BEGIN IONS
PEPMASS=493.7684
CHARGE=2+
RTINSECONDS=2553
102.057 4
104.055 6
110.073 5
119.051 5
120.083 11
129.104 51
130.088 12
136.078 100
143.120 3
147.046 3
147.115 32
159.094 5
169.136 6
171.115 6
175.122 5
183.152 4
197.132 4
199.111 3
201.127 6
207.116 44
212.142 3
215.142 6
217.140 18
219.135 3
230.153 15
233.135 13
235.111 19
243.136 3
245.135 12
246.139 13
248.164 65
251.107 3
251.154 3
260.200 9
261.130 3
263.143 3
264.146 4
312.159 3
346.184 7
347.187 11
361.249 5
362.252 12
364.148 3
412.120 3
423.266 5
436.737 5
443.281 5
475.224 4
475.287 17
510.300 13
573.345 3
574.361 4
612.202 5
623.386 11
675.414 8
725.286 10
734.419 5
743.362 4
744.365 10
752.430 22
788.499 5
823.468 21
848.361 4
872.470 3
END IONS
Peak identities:
136.078	Imm-Y
129.104	y1-18
207.116	a2
147.115	y1
752.430	y6
823.468	y7
235.111	b2
510.300	y4
130.088	y1-17
623.386	y5
260.200	y2
201.127	int(IS)
215.142	int(EI-28)
423.266	y3
734.419	y6-18
102.057	Imm-E
251.107	int(SY)
243.136	int(EI)
Suggested sequence: YAEISYLK - 99%
PTMs: none; Formula: C47H71N9O14; Calculated mass: 985.5120 Da; Mass error: +10.3 ppm; Cleavages seen: 7 of 7; Species: Brochothrix thermosphacta; Stretches of unproven order: none

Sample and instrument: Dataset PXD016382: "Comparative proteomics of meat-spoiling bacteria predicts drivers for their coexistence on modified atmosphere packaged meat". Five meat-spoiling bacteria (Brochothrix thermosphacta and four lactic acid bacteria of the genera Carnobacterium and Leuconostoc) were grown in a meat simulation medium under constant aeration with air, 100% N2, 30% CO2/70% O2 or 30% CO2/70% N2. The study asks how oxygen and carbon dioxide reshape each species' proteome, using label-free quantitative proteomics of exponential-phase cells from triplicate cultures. The sample: material: bacterial cells; medium: meat simulation medium; time: exponential growth phase. Peptides were produced with trypsin as the protease. Precursors were fragmented using HCD; instrument: Q Exactive HF-X.